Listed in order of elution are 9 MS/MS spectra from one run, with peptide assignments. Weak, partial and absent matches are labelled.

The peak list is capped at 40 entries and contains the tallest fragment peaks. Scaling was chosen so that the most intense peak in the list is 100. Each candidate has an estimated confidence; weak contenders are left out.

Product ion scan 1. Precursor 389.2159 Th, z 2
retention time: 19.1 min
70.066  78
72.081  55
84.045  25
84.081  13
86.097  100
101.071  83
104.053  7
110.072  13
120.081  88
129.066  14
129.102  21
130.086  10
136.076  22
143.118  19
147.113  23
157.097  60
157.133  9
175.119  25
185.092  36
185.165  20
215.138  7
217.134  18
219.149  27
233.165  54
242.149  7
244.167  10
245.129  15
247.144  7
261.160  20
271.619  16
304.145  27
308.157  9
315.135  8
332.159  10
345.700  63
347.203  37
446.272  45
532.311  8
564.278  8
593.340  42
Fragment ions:
70.066: imm P
72.081: imm V
120.081: imm F
157.097: a2
175.119: y1
185.092: b2
217.134: int. PF-CO
219.149: int. FV-CO
245.129: int. PF
247.144: int. FV
332.159: b3
345.700: y6++
347.203: y3
446.272: y4
593.340: y5
Proposed peptides: {"SPFVTAR": 0.99}
PTMs: none
Protein: Moesin/ezrin/radixin homolog 1 (PSYICH_LOCUS12471, A0A9P0D1A4)
Species: Psylliodes chrysocephalus
Neutral mass: 776.417 Da

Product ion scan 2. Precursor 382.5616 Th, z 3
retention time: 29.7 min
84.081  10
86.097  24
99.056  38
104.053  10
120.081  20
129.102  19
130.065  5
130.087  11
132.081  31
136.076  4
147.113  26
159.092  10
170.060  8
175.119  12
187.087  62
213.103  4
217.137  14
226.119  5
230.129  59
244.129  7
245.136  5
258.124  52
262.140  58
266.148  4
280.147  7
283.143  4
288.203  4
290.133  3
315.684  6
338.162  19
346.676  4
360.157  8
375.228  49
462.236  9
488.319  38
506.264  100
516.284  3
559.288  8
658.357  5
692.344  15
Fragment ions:
84.081: imm K-NH3
86.097: imm L/I
120.081: imm F
175.119: y1
280.147: b5++
288.203: y2
462.236: b4
488.319: y4
559.288: b5
658.357: b6
Proposed peptides: {"FKGEPVLSLR": 0.99}
PTMs: none
Protein: Spectrin beta chain (PSYICH_LOCUS1264, A0A9P0CIG6)
Species: Psylliodes chrysocephalus
Neutral mass: 1144.663 Da

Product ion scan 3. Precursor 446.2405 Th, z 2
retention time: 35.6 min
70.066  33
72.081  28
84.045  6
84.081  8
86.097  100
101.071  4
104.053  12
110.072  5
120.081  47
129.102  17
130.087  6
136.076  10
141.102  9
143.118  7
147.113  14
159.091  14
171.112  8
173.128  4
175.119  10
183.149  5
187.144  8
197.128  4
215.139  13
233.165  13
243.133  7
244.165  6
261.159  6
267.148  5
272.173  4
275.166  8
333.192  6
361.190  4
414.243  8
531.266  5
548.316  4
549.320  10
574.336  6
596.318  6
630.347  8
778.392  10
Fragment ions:
84.081: imm K-NH3
86.097: imm L/I
104.053: imm M
129.102: y1-H2O
130.087: y1-NH3
143.118: a2
147.113: y1
159.091: imm W
171.112: b2
333.192: y2
361.190: y6++
414.243: p-CH4SO++
574.336: y5
778.392: y7
Proposed peptides: {"LGM(+15.99)AGLWK": 0.99}
PTMs: oxidation on M3
Protein: Phosphate carrier protein, mitochondrial (PSYICH_LOCUS10492, A0A9P0CVK1)
Species: Psylliodes chrysocephalus
Neutral mass: 890.466 Da

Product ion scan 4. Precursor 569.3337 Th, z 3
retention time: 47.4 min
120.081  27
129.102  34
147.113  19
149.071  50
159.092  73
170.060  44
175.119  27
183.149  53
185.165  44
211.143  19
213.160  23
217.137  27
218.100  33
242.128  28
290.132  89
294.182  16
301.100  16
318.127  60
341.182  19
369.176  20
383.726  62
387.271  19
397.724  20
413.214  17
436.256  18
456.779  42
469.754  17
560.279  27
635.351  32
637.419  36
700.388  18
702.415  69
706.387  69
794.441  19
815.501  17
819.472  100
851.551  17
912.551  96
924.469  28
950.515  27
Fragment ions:
175.119: y1
341.182: b6++
387.271: y3
397.724: b7++
456.779: y8++
702.415: y6
794.441: b7
815.501: y7
912.551: y8
Proposed peptides: {"DKKPDPIPISIDVIR": 0.90}
PTMs: none
Protein: Ankyrin-2 (PSYICH_LOCUS9290, A0A9P0CU19)
Species: Psylliodes chrysocephalus
Neutral mass: 1704.979 Da

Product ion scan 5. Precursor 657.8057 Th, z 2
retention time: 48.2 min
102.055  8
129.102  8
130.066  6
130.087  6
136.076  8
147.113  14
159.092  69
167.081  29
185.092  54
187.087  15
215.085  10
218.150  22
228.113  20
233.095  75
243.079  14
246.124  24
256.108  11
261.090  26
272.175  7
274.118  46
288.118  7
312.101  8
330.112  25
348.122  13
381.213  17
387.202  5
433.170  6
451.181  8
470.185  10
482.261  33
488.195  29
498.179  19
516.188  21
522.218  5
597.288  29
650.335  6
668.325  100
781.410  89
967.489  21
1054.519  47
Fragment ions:
102.055: a1
129.102: y1-H2O
130.087: y1-NH3
136.076: imm Y
147.113: y1
159.092: imm W
218.150: y2
233.095: a2
243.079: b2-H2O
246.124: int. SW-CO
256.108: int. SW-H2O
261.090: b2
274.118: int. SW
288.118: int. ADT
330.112: b3-H2O
348.122: b3
381.213: y3
387.202: int. SWL
451.181: int. ADTY
482.261: y4
516.188: b4-H2O
597.288: y5
668.325: y6
781.410: y7
967.489: y8
1054.519: y9
Proposed peptides: {"EMSWLADTYAK": 0.99}
PTMs: none
Protein: glutamate dehydrogenase [NAD(P)(+)] (PSYICH_LOCUS13718, A0A9P0D849)
Species: Psylliodes chrysocephalus
Neutral mass: 1313.597 Da

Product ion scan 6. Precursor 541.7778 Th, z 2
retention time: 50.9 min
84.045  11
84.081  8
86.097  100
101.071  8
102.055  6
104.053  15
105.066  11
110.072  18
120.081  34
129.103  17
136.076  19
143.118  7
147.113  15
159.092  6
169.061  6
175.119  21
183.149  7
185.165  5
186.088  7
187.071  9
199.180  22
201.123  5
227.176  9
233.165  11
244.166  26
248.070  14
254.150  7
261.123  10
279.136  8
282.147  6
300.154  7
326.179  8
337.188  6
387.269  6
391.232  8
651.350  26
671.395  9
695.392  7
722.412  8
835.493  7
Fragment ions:
84.045: imm E-H2O
84.081: imm K-NH3
86.097: imm L/I
102.055: a1
104.053: imm M
120.081: imm F
129.103: y1-H2O
136.076: imm Y
147.113: y1
169.061: b2-H2O
187.071: b2
244.166: y2
261.123: int. PY
282.147: b3-H2O
300.154: b3
326.179: y5++
391.232: y3
651.350: y5
Proposed peptides: {"EGLMPYFPK selected as M+1": 0.80}
Neutral mass: 1081.541 Da (M+1 peak)

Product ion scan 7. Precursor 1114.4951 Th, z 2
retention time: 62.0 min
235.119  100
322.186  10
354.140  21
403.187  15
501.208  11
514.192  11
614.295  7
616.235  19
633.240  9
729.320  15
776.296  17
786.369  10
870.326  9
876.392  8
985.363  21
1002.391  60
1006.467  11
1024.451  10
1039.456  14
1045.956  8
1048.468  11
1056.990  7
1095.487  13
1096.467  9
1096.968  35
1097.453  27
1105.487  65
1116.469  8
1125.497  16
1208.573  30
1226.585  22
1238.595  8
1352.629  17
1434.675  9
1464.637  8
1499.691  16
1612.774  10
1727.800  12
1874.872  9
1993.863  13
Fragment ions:
235.119: b2
403.187: b3-H2O
514.192: int. PWDD
633.240: b5-H2O
776.296: y6
786.369: b13-H2O++
985.363: y8-NH3
1002.391: y8
1039.456: b17-H2O++
1045.956: y17++
1048.468: b17++
1095.487: b9-H2O
1105.487: p-H2O++
1208.573: b10-H2O
1226.585: b10
1434.675: b12-H2O
1464.637: y12
1993.863: y16
Proposed peptides: {"HPWDDISYVLPEHYNNDN": 0.90}
PTMs: none
Protein: ATP-citrate synthase (PSYICH_LOCUS3022, A0A9P0CK62)
Species: Psylliodes chrysocephalus
Neutral mass: 2226.976 Da

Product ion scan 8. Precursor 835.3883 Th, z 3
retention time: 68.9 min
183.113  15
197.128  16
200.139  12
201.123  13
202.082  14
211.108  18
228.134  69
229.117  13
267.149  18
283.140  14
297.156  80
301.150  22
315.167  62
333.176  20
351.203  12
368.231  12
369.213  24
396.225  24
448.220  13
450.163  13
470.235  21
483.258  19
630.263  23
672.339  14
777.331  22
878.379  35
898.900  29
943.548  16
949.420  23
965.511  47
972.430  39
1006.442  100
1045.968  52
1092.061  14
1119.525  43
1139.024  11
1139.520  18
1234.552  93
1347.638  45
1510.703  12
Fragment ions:
200.139: a2
201.123: int. ID-CO
202.082: int. NS
211.108: b2-NH3
228.134: b2
229.117: int. ID
283.140: int. NSV-H2O
297.156: b3-H2O
301.150: int. NSV
315.167: b3
333.176: y3
396.225: b4-H2O
448.220: int. NSVF
450.163: int. GDNY
470.235: y4
630.263: y5
777.331: y6
878.379: y7
898.900: y16++
949.420: y8
972.430: y17++
1006.442: y9
1045.968: y18++
1119.525: y10
1139.024: y20++
1139.520: b10-H2O
1234.552: y11
1347.638: y12
1510.703: y13
Proposed peptides: {"INSVFFGDNYIDLGATFC(+57.02)HGEK": 0.99}
PTMs: carbamidomethylation on C18
Protein: Amine oxidase (PSYICH_LOCUS12640, A0A9P0GFJ3)
Species: Psylliodes chrysocephalus
Neutral mass: 2503.143 Da

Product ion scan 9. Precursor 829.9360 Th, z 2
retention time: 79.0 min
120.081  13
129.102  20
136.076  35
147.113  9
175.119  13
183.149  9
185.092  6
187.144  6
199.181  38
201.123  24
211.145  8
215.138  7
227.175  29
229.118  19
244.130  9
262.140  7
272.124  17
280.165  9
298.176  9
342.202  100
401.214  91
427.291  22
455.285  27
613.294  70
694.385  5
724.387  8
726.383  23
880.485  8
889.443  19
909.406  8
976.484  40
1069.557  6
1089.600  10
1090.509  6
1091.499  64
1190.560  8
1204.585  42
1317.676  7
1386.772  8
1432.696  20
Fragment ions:
136.076: imm Y
175.119: y1
183.149: int. IP-CO
199.181: a2
201.123: int. LD-CO
211.145: int. IP
227.175: b2
229.118: int. LD
342.202: b3
401.214: y3
427.291: a4
455.285: b4
613.294: y5
726.383: y6
889.443: y7
1091.499: y9
1204.585: y10
1317.676: y11
1432.696: y12
Proposed peptides: {"LLDILDSYIPDPER": 0.99}
PTMs: none
Protein: Elongation factor Tu, mitochondrial (PSYICH_LOCUS14047, A0A9P0D4M1)
Species: Psylliodes chrysocephalus
Neutral mass: 1657.857 Da

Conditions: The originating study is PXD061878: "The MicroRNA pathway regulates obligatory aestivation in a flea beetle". The sample was prepared from Psylliodes chrysocephalus. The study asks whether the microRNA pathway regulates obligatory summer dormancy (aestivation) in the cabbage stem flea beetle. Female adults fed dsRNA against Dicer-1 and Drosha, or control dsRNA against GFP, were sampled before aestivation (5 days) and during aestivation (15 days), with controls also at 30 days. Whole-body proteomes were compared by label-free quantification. The peptides come from proteins digested with trypsin. Data were collected with HCD fragmentation on Q Exactive.